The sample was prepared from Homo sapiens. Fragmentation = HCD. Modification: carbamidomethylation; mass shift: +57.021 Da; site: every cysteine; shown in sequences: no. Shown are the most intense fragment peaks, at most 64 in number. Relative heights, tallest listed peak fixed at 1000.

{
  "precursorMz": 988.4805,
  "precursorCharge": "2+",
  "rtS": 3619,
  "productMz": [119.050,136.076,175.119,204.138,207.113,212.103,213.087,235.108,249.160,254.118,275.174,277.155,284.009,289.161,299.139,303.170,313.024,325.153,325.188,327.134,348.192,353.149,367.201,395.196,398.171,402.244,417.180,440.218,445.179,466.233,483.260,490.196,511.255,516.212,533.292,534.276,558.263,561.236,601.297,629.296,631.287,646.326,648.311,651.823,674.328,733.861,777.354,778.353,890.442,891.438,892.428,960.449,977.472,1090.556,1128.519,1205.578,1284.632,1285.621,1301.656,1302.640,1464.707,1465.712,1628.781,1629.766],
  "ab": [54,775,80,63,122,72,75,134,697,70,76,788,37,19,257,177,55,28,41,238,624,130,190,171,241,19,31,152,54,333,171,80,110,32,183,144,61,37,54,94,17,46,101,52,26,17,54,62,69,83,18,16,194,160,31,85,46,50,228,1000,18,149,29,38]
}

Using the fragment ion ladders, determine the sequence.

Precursor record: m/z 988.4805 | charge 2+ | neutral mass 1974.946 Da.

The y series is read from the C-terminus and starts from water plus a proton (19.018):
y1 175.119: +156.101 = R
y2 289.161: +114.042 = N
y3 402.244: +113.083 = L/I
y4 533.292: +131.048 = M
y5 648.311: +115.019 = D
y6 777.354: +129.043 = E
y7 890.442: +113.088 = L/I
y8 977.472: +87.030 = S
y9 1090.556: +113.084 = L/I
y10 1205.578: +115.022 = a gap consistent with D
y11 1302.640: +97.062 = P
y12 1465.712: +163.072 = Y
y13 1628.781: +163.069 = Y
Final y -> MH+: 347.17 = residues left unassigned

b-ion series, N-terminus onward, starting at 1.007 (a proton):
b2 277.155: +276.148 = a gap consistent with L/I + Y
b3 348.192: +71.037 = A
b4 511.255: +163.063 = Y
b5 674.328: +163.073 = Y

So far the sequence reads [276.148]AYYP[115.022]LSLEDMLNR, with masses in place of the unread parts. Each L may be isoleucine.

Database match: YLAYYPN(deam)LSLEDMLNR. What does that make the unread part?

276.148 Da is YL, whose residues add up to 276.147.
115.022 Da is N(deam), whose residues add up to 115.027.
Its calculated mass is 1974.940 Da, and the precursor gives 1974.946.

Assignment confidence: very high
Fragment assignments: imm Y 136.076 | y1 175.119 | int. AY-28 207.113 | int. PN(deam) 213.087 | int. AY 235.108 | a2 249.160 | b2 277.155 | y2 289.161 | int. YY-28 299.139 | int. YY 327.134 | b3 348.192 | int. AYY 398.171 | y3 402.244 | a4 483.260 | b4 511.255 | y4 533.292 | y5-17 631.287 | a5 646.326 | y5 648.311 | y11^2 651.823 | b5 674.328 | y6 777.354 | y7 890.442 | y8-17 960.449 | y8 977.472 | y9 1090.556 | y10 1205.578 | y11-18 1284.632 | y11-17 1285.621 | y11 1302.640 | y12 1465.712 | y13 1628.781